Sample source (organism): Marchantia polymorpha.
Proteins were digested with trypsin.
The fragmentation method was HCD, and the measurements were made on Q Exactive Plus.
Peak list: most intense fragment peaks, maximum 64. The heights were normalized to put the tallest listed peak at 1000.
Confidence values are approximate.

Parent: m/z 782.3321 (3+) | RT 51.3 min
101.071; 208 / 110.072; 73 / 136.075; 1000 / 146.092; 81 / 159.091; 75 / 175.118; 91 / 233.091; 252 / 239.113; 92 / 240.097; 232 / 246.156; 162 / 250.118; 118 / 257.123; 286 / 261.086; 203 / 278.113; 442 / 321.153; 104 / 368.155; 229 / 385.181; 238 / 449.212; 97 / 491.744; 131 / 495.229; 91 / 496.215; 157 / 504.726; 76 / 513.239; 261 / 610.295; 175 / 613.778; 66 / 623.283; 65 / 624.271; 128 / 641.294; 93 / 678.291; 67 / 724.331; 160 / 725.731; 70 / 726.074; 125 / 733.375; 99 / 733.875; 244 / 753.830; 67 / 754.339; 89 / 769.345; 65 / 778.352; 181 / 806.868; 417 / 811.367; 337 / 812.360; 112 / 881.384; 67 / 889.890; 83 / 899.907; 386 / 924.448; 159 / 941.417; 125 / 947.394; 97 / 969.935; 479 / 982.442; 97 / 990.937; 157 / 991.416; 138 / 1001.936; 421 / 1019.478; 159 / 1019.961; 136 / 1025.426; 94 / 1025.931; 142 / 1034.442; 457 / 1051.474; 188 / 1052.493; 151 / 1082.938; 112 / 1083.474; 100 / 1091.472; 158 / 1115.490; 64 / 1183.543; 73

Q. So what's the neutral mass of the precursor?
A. Using (m/z − 1.00728) × 3, the mass is 2343.974 Da.

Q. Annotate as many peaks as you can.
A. 175.118 is y1, 610.295 is y6, 724.331 is y7, 811.367 is y8, 924.448 is y9, 1052.493 is y10, 1183.543 is y11, 753.830 is y14(2+), 889.890 is y17(2+), 947.394 is y18(2+), 990.937 is y19(2+), 1034.442 is y20(2+), 1091.472 is y21(2+), 278.113 is b2, 449.212 is y4-NH3, 881.384 is y17-NH3(2+), 1025.426 is y20-H2O(2+), 1025.931 is y20-NH3(2+), 1082.938 is y21-NH3(2+), 261.086 is b2-NH3, 250.118 is a2, 101.071 is imm(Q), 110.072 is imm(H), 136.075 is imm(Y)

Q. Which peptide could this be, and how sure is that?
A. {"YNSSDSNAGHEMQLSNGSSFGR": "99%"}

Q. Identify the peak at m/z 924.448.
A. For m/z 924.448, the assignment is y9: the last 9 residues (LSNGSSFGR), charge 1+.

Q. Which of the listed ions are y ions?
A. y1, y6, y7, y8, y9, y10, y11, y14, y17, y18, y19, y20 and y21.

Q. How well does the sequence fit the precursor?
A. The error is -1.3 ppm relative to the theoretical m/z of 782.3331.

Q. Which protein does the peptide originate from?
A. Uncharacterized protein (AXG93_592s1080, A0A176VDK5), residues 601 to 622; number of other genes with the same peptide: 1.